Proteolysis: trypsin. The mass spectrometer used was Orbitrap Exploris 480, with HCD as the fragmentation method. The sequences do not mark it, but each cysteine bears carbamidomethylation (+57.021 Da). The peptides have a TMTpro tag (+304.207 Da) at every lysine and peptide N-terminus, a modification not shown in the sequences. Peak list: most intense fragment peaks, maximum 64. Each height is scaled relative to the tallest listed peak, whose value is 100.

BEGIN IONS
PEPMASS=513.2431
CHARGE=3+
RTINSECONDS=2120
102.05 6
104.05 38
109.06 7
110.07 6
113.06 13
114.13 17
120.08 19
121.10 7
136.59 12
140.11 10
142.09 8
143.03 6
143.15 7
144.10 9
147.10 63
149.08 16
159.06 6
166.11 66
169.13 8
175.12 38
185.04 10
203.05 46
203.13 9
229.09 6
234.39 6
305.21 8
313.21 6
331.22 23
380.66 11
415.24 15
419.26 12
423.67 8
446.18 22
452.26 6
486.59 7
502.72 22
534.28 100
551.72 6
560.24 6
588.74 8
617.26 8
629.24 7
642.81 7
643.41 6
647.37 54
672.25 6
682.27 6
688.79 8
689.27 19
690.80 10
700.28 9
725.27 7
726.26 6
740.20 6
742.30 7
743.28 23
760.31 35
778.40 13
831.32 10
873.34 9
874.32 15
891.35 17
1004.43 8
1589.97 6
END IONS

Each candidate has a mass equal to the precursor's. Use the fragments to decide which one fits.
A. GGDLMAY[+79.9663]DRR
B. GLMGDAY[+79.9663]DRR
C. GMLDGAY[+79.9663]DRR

The peptide is GGDLMAY[+79.9663]DRR (A). b and y ions that find a matching peak: 16 for A, 8 for B and 8 for C.

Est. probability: 0.99
Fragment assignments: 175.12 y1 +R, 331.22 y2 +R, 166.11 y2^2, 689.27 y4 +Y[+79.9663]D, 760.31 y5 +A, 380.66 y5^2, 891.35 y6 +M, 446.18 y6^2, 1004.43 y7 +L, 502.72 y7^2, 560.24 y8^2 +D, 588.74 y9^2 +G, 419.26 b2 +GG, 534.28 b3 +D, 647.37 b4 +L, 778.40 b5 +M, 313.21 y2-H2O, 672.25 y4-NH3, 742.30 y5-H2O, 743.28 y5-NH3, 873.34 y6-H2O, 874.32 y6-NH3, 551.72 y8-NH3^2, 104.05 imm M, 305.21 whole tag